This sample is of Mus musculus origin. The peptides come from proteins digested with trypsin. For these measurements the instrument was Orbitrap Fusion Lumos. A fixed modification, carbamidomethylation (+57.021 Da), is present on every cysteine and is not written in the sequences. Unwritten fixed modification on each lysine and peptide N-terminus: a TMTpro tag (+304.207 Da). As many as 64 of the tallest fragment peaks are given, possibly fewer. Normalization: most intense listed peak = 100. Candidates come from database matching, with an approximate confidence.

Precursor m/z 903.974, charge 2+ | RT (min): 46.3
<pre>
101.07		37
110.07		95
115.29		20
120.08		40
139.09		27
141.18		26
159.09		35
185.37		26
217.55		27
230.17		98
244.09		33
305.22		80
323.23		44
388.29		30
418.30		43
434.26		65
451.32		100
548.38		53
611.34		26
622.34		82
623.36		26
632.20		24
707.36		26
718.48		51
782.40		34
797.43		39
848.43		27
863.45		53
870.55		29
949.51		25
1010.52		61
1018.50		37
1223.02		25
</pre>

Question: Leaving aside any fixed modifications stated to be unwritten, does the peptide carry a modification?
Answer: Modifications to report: none.

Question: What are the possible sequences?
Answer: ENFSLDWCK, very high, 99%

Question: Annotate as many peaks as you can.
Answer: 120.08 is immonium F, 159.09 is immonium W, 305.22 is tag ion, 434.26 is b1, 451.32 is y1, 611.34 is y2, 782.40 is b4, 797.43 is y3, 1010.52 is b6

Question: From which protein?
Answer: Thymidylate kinase (Dtymk, P97930), residues 110 to 118.